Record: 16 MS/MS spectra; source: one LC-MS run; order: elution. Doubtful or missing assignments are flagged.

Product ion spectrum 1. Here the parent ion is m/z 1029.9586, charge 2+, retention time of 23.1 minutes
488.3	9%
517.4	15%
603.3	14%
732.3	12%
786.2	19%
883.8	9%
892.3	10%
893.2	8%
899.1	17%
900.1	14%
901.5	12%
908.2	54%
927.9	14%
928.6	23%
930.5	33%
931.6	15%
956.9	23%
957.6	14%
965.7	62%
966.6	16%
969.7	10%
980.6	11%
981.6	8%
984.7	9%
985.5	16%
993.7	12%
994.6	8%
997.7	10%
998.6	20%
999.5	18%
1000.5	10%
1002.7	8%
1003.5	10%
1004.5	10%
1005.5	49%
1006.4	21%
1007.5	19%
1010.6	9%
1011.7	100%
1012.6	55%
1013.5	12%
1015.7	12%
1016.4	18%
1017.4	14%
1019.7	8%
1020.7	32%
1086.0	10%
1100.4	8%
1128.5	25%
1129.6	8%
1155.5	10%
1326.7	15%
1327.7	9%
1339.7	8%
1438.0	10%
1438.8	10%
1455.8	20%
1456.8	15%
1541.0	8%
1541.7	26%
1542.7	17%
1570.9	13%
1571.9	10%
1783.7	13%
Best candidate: KDEDDENGPKPNSDLEAGK isolated at M+1
Confidence: favoured
Other contenders: KDEDDEN[Deamidated]GPKPNSDLEAGK [outside chance]
Peak labels (top candidate): y18^2+ (965.7), y17^2+ (908.2), y9 (930.5), precursor-18^2+ (1020.7), b14 (1541.7), b10 (1128.5), y14 (1455.8), b14 isotope (1542.7), y14 isotope (1456.8), y5 (517.4), y9 isotope (931.6), y13 (1326.7), b5 (603.3), b17^2+ (927.9), y15 (1570.9), b16 (1783.7), b6 (732.3), y11 (1155.5), y15 isotope (1571.9), y13 isotope (1327.7), b4 (488.3), b12 (1339.7), b10 isotope (1129.6)

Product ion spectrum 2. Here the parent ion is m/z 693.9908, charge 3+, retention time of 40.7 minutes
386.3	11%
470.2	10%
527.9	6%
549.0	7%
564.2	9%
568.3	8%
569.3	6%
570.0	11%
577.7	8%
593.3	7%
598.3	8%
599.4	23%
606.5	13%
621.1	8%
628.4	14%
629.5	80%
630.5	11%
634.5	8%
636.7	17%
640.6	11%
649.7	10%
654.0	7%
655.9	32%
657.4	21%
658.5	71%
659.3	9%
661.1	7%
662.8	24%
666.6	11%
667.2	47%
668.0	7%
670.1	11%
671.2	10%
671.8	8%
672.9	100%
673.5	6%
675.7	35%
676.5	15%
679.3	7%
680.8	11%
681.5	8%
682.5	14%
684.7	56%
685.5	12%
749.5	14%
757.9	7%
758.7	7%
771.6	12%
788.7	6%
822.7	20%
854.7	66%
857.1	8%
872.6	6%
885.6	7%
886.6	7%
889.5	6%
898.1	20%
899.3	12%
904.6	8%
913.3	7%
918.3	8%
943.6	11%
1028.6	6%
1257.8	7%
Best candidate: N[Deamidated]GLSPLHM[Oxidation]AAQGDHVEC[Carbamidomethyl]VK
Confidence: probable
Theoretical neutral mass: 2078.9514 Da
Bonds covered: 9 of 18
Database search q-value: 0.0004
Order not shown by the fragments: N1-G2, M8-Q11, G12-D13, V15-K19
Peak labels: y15^2+ (854.7), y16^2+ (898.1), y17^3+ (636.7), y13^2+ (749.5), y6 (771.6), y12^2+ (680.8), y6^2+ (386.3), y8 (943.6), b5 (470.2), y12-18^2+ (671.8), y5 (634.5)

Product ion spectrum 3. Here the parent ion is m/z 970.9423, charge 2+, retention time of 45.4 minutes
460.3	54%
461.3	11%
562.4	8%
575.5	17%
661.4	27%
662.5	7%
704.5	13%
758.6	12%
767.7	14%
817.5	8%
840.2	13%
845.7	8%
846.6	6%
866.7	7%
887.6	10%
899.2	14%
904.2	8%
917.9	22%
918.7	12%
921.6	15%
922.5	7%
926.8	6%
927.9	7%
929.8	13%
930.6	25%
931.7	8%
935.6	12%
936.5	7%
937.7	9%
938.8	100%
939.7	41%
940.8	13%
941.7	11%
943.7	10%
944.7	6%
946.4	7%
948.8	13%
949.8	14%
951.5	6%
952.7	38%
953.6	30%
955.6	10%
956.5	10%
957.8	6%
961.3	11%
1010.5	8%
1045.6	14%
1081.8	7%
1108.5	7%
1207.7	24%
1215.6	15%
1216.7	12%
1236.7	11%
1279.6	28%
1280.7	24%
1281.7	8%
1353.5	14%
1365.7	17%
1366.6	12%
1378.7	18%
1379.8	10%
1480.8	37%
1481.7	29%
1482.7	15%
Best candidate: SSSYHVSM[Oxidation]DLLEDPTSR isolated at M+1
Confidence: secure
Theoretical neutral mass: 1938.8629 Da
Bonds covered: 9 of 16
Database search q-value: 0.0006
Order not shown by the fragments: S1-Y4, S7-M8, P14-R17
Peak labels: y4 (460.3), b13 (1480.8), b13 isotope (1481.7), y11 (1279.6), b6 (661.4), y8 (930.6), y11 isotope (1280.7), y12 (1378.7), y5 (575.5), b12 (1365.7), y9 (1045.6), y6 (704.5), y14^2+ or b15^2+ (840.2), y13^2+ (758.6), b12 isotope (1366.6), y4 isotope (461.3), b11 (1236.7), y12 isotope (1379.8), y8 isotope (931.7), y7 (817.5), b9 (1010.5), b5 (562.4), b6 isotope (662.5)

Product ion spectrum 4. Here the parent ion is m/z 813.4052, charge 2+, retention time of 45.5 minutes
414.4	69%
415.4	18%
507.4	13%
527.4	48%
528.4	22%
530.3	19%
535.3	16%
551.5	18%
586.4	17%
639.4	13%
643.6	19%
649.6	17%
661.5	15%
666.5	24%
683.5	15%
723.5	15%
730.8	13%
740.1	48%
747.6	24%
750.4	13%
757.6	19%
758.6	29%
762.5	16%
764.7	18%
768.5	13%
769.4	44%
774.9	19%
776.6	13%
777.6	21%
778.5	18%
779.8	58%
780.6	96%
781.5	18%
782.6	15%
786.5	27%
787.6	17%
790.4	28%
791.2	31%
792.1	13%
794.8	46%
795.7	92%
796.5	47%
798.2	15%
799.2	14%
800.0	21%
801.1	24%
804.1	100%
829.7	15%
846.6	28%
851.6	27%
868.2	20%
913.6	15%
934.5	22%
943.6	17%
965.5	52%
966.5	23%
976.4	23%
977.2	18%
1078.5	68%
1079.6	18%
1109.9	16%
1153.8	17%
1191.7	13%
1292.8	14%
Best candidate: VYATILNAGTN[Deamidated]TDGSK
Confidence: probable
Theoretical neutral mass: 1624.7944 Da
Bonds covered: 8 of 15
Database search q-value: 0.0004
Order not shown by the fragments: V1-A3, T10-N11, T12-K16
Peak labels: y8 (780.6), y11 (1078.5), y10 (965.5), b7-17 (758.6), b8 (846.6), y9 (851.6), a7 (747.6), y10 isotope (966.5), b6-18 (643.6), b7-18 (757.6), y11 isotope (1079.6), y8 isotope (781.5), y8-18 (762.5), b6 (661.5), y7 (723.5), y13 (1292.8), y12 (1191.7), y5 (507.4)

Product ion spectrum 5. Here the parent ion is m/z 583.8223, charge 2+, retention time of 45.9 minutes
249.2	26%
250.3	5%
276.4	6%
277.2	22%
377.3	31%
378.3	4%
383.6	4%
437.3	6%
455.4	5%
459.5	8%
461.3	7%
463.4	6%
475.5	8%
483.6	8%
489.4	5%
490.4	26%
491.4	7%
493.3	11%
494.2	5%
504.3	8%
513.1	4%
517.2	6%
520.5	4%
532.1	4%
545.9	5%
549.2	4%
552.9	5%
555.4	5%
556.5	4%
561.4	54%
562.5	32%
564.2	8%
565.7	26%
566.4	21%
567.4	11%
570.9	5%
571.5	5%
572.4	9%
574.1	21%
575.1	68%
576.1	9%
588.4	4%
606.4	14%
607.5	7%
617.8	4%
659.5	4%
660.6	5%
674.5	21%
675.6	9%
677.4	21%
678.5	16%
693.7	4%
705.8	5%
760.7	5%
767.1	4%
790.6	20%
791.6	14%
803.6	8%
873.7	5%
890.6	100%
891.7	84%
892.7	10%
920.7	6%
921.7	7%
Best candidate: YISEIAITTR
Confidence: secure
Theoretical neutral mass: 1165.6343 Da
Bonds covered: 7 of 9
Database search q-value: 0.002
Order not shown by the fragments: Y1-I2, T9-R10
Peak labels: y8 (890.6), precursor-18^2+ (575.1), y5 (561.4), y3 (377.3), a2 (249.2), y4 (490.4), b2 (277.2), y6 (674.5), b6 (677.4), b7 (790.6), b5 (606.4), b4 (493.3), y6 isotope (675.6), y7 (803.6), y4 isotope (491.4), b5 isotope (607.5), y2 (276.4), y3 isotope (378.3), b5-18 (588.4)

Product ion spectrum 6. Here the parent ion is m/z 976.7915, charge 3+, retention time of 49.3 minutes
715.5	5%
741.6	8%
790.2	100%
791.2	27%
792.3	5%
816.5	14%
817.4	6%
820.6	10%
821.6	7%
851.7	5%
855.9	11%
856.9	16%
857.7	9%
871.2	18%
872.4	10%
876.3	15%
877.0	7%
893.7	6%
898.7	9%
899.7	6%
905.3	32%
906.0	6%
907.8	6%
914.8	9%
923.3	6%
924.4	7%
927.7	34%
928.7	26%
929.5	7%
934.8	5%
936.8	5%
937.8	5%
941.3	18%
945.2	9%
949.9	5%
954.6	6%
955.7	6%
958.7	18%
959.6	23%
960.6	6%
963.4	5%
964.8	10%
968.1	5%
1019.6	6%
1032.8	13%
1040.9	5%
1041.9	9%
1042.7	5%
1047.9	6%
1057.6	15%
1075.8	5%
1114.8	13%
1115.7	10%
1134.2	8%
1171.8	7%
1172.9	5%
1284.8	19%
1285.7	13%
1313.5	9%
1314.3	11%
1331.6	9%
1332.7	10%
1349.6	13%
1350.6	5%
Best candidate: SGASGPENFQVGSMPPAQQQITSGQMHR isolated at M+1
Confidence: favoured
Other contenders: SGASGPENFQVGSMPPAQ[Deamidated]QQITSGQMHR [outside chance]; SGASGPENFQVGSMPPAQQ[Deamidated]QITSGQMHR [outside chance]
Peak labels (top candidate): y14^2+ (790.2), y17^2+ (927.7), y25^3+ (905.3), y23^2+ (1284.8), y23^3+ (856.9), y9 (1057.6), y7 (816.5), b14 (1349.6), y20^2+ (1114.8), y15^2+ (855.9), y24^2+ or y11 (1313.5), b14-18 (1331.6), y21^2+ (1171.8), y7 isotope (817.4), b14 isotope (1350.6)

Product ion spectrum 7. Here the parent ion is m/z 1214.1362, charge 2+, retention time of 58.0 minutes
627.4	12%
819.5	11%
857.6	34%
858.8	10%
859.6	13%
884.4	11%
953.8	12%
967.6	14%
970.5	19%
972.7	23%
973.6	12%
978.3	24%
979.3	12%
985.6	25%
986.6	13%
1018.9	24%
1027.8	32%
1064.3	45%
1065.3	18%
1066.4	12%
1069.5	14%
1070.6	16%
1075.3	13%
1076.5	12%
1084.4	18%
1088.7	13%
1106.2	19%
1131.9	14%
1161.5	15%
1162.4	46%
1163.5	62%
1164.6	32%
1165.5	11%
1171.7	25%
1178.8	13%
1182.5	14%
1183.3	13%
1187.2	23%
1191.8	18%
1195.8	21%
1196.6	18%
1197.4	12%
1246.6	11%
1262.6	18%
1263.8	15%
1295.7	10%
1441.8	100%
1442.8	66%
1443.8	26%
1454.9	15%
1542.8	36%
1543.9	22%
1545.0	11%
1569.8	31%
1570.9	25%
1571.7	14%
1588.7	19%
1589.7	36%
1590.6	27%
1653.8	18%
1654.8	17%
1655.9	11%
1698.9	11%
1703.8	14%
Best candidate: ALDTLLEQTPKEDDEQQVIIK isolated at M+1
Confidence: uncertain
Other contenders: ALDTLLEQTPKEDDEQQ[Deamidated]VIIK [outside chance]; ALDTLLEQTPKEDDEQ[Deamidated]QVIIK [outside chance]
Peak labels (top candidate): y12 (1441.8), y12 isotope (1442.8), y18^2+ (1064.3), y13 (1542.8), y7 (857.6), b18^2+ (1027.8), b14 (1569.8), b14 isotope (1570.9), b9 (985.6), y8 (972.7), y13 isotope (1543.9), y9-17 (1070.6), b13 (1454.9), b9-18 (967.6), b9 isotope (986.6), b6 (627.4), y8 isotope (973.6), b15 (1698.9), b8 (884.4), y7 isotope (858.8)

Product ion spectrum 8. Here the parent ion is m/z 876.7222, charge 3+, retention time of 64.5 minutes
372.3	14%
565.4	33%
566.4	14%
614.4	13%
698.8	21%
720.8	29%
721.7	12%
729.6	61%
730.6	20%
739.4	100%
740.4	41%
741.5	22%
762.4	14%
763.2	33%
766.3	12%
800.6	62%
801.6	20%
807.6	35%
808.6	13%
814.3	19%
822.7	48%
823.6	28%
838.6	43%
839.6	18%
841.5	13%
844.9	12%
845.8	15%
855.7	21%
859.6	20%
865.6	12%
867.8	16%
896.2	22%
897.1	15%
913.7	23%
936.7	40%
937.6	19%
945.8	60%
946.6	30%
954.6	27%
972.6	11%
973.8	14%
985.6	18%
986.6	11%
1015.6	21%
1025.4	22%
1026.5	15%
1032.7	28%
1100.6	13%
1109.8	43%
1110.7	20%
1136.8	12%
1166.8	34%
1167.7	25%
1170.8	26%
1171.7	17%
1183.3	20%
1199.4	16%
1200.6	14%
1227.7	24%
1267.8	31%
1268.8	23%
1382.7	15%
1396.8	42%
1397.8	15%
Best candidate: YTEEELHIPADETDFVC[Propionamide]FEGGR
Confidence: uncertain
Peak labels: y6 (739.4), b16^2+ (945.8), b14^2+ or y21^3+ (822.7), y7 (838.6), y6 isotope (740.4), b16-18^2+ (936.7), y14^2+ (807.6), y5 (565.4), b17^2+ (1032.7), b19^2+ (1170.8), b21^2+ (1227.7), b15^2+ (896.2), b8 (1015.6), y7 isotope (839.6), y8 (985.6), b20^2+ (1199.4), y5 isotope (566.4), y9 (1100.6), y8 isotope (986.6)

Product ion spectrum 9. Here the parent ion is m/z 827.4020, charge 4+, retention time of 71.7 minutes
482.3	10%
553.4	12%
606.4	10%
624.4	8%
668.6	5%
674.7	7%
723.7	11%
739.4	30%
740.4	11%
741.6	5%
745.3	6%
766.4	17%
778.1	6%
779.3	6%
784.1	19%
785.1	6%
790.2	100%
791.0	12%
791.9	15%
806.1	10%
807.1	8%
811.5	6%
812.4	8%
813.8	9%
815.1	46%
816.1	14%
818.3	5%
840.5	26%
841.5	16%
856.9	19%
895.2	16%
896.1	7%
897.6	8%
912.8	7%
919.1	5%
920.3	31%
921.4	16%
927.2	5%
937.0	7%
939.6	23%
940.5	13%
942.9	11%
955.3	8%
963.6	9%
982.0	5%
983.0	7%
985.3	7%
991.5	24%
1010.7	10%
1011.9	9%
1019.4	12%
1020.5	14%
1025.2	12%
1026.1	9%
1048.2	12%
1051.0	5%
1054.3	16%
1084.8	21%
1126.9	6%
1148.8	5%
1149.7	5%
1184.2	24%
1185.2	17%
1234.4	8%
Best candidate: GQEHTIDELKQDSFPISLEQAVTDAAM[Oxidation]TSK isolated at M+1
Confidence: favoured
Other contenders: GQ[Deamidated]EHTIDELKQDSFPISLEQAVTDAAM[Oxidation]TSK [outside chance]; GQEHTIDELKQ[Deamidated]DSFPISLEQAVTDAAM[Oxidation]TSK [outside chance]
Peak labels (top candidate): b21^3+ (790.2), b14^2+ (815.1), b16^2+ (920.3), y7 (739.4), y8 (840.5), b21^2+ (1184.2), b27^3+ (991.5), y9 (939.6), b19^2+ (1084.8), b20^3+ (766.4), y8 isotope (841.5), b18^2+ (1020.5), y9 isotope (940.5), b28^3+ (1025.2), y5 or b5 (553.4), b19^3+ (723.7), y7 isotope (740.4), y10 (1010.7), y4 (482.3), y6-18 (606.4), b17^2+ (963.6), y6 (624.4), b20^2+ (1148.8)

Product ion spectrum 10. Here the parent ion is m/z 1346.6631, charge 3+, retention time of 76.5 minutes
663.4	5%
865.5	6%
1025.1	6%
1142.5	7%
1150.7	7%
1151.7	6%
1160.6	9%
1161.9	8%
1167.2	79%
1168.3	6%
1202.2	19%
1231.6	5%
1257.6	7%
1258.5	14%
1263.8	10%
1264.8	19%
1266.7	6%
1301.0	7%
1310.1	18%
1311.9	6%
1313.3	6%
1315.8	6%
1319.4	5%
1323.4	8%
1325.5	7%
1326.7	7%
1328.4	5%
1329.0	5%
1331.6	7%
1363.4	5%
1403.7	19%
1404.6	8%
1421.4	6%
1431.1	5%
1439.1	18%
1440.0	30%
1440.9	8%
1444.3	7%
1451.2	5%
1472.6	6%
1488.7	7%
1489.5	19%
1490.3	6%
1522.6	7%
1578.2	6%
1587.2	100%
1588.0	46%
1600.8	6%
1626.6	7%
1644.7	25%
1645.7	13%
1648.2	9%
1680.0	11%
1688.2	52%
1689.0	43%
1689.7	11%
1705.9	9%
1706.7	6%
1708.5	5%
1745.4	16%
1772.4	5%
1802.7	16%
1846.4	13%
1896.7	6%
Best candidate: VFTSDISDPVVASTSQAPGMNLSHSASSLSLQ[Deamidated]QAFSELK
Confidence: outside chance
Other contenders: VFTSDISDPVVASTSQAPGMNLSHSASSLSLQQ[Deamidated]AFSELK [outside chance]; VFTSDISDPVVASTSQAPGMN[Deamidated]LSHSASSLSLQQAFSELK [outside chance]
Positional isomers that this scan does not fully resolve.
Peak labels (top candidate): y31^2+ (1587.2), y22^2+ (1167.2), y33^2+ (1688.2), y28^2+ (1440.0), y32^2+ (1644.7), y29^2+ (1489.5), y35^3+ (1202.2), y11 or y37^3+ (1264.8), y25^2+ (1310.1), y35^2+ or b18 (1802.7), b11 (1160.6), b17 (1705.9), y24-18^2+ (1257.6), b15-18 (1488.7), b29^2+ (1444.3), y37^2+ (1896.7), b17 isotope (1706.7), y24^2+ (1266.7), b8 (865.5), b6 (663.4), b34^2+ (1708.5), b12 (1231.6)

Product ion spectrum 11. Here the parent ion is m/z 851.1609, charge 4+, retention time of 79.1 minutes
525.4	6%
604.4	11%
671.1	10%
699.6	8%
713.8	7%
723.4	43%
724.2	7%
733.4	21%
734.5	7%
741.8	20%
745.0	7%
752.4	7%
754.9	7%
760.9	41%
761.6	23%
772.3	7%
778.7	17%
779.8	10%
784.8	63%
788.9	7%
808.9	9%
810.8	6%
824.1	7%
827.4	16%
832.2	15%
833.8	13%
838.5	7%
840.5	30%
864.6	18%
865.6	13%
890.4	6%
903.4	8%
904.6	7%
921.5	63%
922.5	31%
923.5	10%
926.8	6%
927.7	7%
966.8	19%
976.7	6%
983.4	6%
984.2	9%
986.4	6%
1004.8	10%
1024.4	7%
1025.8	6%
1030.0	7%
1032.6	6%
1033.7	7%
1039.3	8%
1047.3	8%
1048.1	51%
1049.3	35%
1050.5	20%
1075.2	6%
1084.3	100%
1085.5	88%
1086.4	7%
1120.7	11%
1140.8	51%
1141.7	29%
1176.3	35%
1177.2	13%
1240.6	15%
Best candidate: EALPGPHYYTWGDHGGIIMAIAQGMETNELK isolated at M+2
Confidence: probable
Theoretical neutral mass: 3398.6064 Da
Bonds covered: 10 of 30
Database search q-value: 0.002
Order not shown by the fragments: E1-M19, E29-K31
Peak labels: b20^2+ (1084.3), b22^3+ (784.8), y8 (921.5), b21^2+ (1140.8), b20^3+ (723.4), b21^3+ (760.9), b22^2+ (1176.3), y8 isotope (922.5), y6 (733.4), b27^3+ (966.8), y7 (864.6), b23^3+ (827.4), b23^2+ (1240.6), y5 (604.4), y10 (1120.7), b28^3+ (1004.8), b19^3+ (699.6), y6 isotope (734.5), y9-17 (1032.6), y9^2+ (525.4)

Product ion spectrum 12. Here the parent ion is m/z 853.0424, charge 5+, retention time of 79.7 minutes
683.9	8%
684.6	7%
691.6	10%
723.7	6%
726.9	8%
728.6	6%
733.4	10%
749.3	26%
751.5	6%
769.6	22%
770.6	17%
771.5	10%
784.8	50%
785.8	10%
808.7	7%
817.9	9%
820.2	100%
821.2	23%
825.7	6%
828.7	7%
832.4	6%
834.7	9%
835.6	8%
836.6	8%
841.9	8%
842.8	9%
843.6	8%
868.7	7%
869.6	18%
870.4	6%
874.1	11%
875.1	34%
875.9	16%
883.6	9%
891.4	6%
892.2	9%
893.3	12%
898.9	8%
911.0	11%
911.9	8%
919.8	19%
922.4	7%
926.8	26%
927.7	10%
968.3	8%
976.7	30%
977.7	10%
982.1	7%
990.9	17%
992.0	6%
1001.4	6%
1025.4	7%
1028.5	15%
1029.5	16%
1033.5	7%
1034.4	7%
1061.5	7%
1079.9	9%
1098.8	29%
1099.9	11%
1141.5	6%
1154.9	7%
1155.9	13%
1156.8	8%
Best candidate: KLLVDSLPPSTKPFQEAQSELNQAAADLN[Deamidated]QSAGEVVHATR
Confidence: outside chance
Other contenders: KLLVDSLPPSTKPFQEAQSELNQAAADLNQ[Deamidated]SAGEVVHATR [outside chance]; KLLVDSLPPSTKPFQEAQSELN[Deamidated]QAAADLNQSAGEVVHATR [outside chance]
Positional isomers that this scan does not fully resolve.
Peak labels (top candidate): y16^2+ (820.2), y15^2+ (784.8), b24^3+ (875.1), b20^2+ (1098.8), b17^2+ (926.8), b7-18 (751.5)

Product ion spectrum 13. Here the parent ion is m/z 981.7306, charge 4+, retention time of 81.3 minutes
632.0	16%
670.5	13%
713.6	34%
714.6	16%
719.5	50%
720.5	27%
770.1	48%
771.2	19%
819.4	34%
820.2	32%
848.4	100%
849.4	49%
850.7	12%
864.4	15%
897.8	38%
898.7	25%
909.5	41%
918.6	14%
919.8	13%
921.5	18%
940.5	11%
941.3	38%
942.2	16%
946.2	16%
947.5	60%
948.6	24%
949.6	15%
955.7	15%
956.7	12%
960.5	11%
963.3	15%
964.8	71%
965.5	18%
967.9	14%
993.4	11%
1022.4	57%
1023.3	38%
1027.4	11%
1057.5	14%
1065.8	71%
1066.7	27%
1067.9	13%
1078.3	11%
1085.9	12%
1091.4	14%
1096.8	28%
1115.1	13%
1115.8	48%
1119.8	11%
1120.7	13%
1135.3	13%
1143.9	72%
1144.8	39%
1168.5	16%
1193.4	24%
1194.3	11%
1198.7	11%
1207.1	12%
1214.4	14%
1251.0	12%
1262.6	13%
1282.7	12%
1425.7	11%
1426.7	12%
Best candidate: ALC[Carbamidomethyl]GFTEAAAQAAYLVGVSDPNSQAGQQGLVEPTQFAR isolated at M+1
Confidence: outside chance
Other contenders: ALC[Carbamidomethyl]GFTEAAAQAAYLVGVSDPN[Deamidated]SQAGQQGLVEPTQFAR [outside chance]; ALC[Carbamidomethyl]GFTEAAAQAAYLVGVSDPNSQAGQ[Deamidated]QGLVEPTQFAR [outside chance]; ALC[Carbamidomethyl]GFTEAAAQAAYLVGVSDPNSQAGQQ[Deamidated]GLVEPTQFAR [outside chance]
Peak labels (top candidate): y7 (848.4), y22^2+ (1143.9), y20^2+ (1065.8), y18^2+ (964.8), y8 (947.5), y19^2+ (1022.4), y6 (719.5), y7 isotope (849.4), b19^2+ (941.3), y6 isotope (720.5), y8 isotope (948.6), y23^2+ (1193.4), b9 (921.5), y21^2+ (1115.1), b11 (1120.7), b13 (1262.6), b14 isotope (1426.7), b14 (1425.7)

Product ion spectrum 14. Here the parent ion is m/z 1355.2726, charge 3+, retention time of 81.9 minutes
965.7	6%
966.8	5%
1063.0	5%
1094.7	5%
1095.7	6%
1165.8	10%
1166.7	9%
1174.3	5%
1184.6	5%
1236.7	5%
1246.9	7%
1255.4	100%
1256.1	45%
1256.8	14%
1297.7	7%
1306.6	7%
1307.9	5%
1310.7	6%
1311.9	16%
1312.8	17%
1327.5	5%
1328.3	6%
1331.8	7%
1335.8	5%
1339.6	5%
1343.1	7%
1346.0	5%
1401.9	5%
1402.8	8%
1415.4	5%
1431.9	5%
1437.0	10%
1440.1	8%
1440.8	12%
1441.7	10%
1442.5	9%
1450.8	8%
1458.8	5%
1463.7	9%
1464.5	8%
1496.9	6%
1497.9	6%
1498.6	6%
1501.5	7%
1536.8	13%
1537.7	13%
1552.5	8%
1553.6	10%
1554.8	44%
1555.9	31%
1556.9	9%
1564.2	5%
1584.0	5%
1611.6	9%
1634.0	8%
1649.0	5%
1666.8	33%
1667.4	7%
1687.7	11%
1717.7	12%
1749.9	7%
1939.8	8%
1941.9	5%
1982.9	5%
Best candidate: DEQEETPEIIEQIPASESN[Deamidated]VEEMAQAAESQANDVGFK
Confidence: outside chance
Other contenders: DEQEETPEIIEQIPASESNVEEMAQ[Deamidated]AAESQANDVGFK [outside chance]; DEQEETPEIIEQIPASESNVEEMAQAAESQAN[Deamidated]DVGFK [outside chance]
Positional isomers that this scan does not fully resolve.
Peak labels (top candidate): y24^2+ (1255.4), b13 (1554.8), y31^2+ (1666.8), b13 isotope (1555.9), y25^2+ (1311.9), b13-18 isotope (1537.7), b13-18 (1536.8), y32^2+ (1717.7), y27^2+ (1440.8), y11 (1165.8), y29^2+ (1553.6), y11 isotope (1166.7), y9 (965.7), b10 (1184.6), y10 (1094.7), y9 isotope (966.8), y12 (1236.7)

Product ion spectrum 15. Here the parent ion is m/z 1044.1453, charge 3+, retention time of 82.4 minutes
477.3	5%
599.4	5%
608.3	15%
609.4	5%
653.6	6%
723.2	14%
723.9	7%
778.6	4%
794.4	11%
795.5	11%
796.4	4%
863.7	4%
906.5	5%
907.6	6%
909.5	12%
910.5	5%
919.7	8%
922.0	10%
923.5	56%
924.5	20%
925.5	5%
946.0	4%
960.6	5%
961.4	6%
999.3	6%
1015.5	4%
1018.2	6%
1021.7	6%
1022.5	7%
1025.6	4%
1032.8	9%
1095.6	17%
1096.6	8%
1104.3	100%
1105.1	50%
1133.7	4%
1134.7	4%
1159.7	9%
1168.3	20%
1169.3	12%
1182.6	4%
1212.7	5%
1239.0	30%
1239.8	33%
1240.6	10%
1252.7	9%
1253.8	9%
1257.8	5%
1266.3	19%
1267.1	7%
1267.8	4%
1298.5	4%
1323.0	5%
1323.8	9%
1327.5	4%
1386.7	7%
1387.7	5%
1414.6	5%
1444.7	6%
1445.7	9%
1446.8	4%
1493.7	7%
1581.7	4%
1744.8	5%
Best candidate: ELLENPVQPINDMSYFGC[Carbamidomethyl]LDSVMENSK isolated at M+1
Confidence: outside chance
Other contenders: ELLENPVQPIN[Deamidated]DMSYFGC[Carbamidomethyl]LDSVMENSK [outside chance]; ELLEN[Deamidated]PVQPINDMSYFGC[Carbamidomethyl]LDSVMENSK [outside chance]; ELLENPVQ[Deamidated]PINDMSYFGC[Carbamidomethyl]LDSVMENSK [outside chance]
Peak labels (top candidate): y19^2+ (1104.3), b8 (923.5), y11 (1239.8), y20^2+ (1168.3), b8 isotope (924.5), y22^2+ (1266.3), y5 (608.3), y8 (909.5), y7 (794.4), y11 isotope (1240.6), b20-18^2+ or y20-17^2+ (1159.7), b22-18^2+ (1252.7), y9 (1022.5), y12 (1386.7), b13 (1493.7), y17^2+ (999.3), y4 (477.3), y5 isotope (609.4), y8 isotope (910.5), b5 (599.4), b8-17 (906.5), y10 (1182.6), b16^2+ (946.0), b10 (1133.7), b15-18^2+ (863.7)

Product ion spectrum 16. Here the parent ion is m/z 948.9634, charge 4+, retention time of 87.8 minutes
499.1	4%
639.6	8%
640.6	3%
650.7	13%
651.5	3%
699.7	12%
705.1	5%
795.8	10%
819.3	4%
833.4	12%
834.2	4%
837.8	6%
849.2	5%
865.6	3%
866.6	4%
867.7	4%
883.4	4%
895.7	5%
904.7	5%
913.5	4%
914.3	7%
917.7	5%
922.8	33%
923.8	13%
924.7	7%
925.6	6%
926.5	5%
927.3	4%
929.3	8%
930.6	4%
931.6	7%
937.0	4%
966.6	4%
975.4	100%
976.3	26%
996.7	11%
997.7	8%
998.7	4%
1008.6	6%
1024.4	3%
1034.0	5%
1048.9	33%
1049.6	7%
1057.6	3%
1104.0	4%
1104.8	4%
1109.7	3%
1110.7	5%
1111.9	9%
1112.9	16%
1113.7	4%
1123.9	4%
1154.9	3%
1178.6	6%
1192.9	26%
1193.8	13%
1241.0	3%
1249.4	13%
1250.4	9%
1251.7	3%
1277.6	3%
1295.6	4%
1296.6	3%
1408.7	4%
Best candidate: EMAQYASNITSVLC[Carbamidomethyl]QFPSQQIAN[Deamidated]ILDSHAATLNR
Confidence: outside chance
Other contenders: EMAQYASNITSVLC[Carbamidomethyl]QFPSQQIANILDSHAATLN[Deamidated]R [outside chance]; EMAQYASNITSVLC[Carbamidomethyl]QFPSQQ[Deamidated]IANILDSHAATLNR [outside chance]; EMAQYASNITSVLC[Carbamidomethyl]QFPSQ[Deamidated]QIANILDSHAATLNR [outside chance]
Positional isomers that this scan does not fully resolve.
Peak labels (top candidate): y18^2+ (975.4), b16^2+ (922.8), y19^2+ (1048.9), y21^2+ (1192.9), y20^2+ (1112.9), y18^3+ (650.7), y22^2+ (1249.4), y22^3+ (833.4), y19^3+ (699.7), y21^3+ (795.8), y30^3+ (1111.9), y25^3+ (929.3), b9 (1008.6), b13 (1408.7), b12 (1295.6), b10 (1109.7), b12-18 (1277.6), b12 isotope (1296.6)

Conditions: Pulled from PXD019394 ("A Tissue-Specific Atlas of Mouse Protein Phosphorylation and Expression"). The sample comes from Mus musculus. Sample conditions: run type: fraction series; material: brain; extract: whole proteome, in-gel tryptic digest; fraction: 2. Digest: trypsin. Acquisition details: instrument LTQ Orbitrap, fragmentation CID. Low-resolution MS/MS; allow 0.5 m/z on fragment masses.